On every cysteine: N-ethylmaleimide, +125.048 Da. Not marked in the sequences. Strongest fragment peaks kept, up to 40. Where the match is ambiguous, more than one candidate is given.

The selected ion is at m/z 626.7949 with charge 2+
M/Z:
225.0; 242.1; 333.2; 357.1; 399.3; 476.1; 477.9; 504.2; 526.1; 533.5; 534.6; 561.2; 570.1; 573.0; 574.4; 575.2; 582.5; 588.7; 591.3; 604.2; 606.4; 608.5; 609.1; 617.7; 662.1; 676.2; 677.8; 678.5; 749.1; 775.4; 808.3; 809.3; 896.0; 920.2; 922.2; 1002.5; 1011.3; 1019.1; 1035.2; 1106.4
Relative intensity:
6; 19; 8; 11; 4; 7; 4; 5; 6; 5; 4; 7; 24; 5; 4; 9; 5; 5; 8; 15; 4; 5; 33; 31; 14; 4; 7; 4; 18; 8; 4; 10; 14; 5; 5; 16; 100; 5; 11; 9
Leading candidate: IQDFSSGNADAK (confidence 99%)
Modifications: none | Molecular formula: C52H81N15O21 | Bond coverage: 9 of 11 | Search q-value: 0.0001 | Measured neutral mass: 1251.575 Da | Residues the ladder does not order: G7-A9
Fragment matches: y3 +DAK at 333.2, y6 +GNA at 575.2, y7 +S at 662.1, y8 +S at 749.1, y9 +F at 896.0, y10 +D at 1011.3, y11(2+) +Q at 570.1, b2 +IQ at 242.1, b3 +D at 357.1, b4 +F at 504.2, b5 +S at 591.3, b9 at 920.2, b10 +D at 1035.2, b11 +A at 1106.4, b2-NH3 at 225.0, b5-H2O at 573.0, a4 at 476.1, precursor-H2O(2+) at 617.7

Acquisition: Digestion of the proteins employed trypsin. Spectra were recorded on Orbitrap Fusion Lumos using CID fragmentation. Fragment masses are of low resolution, good to about 0.5 m/z.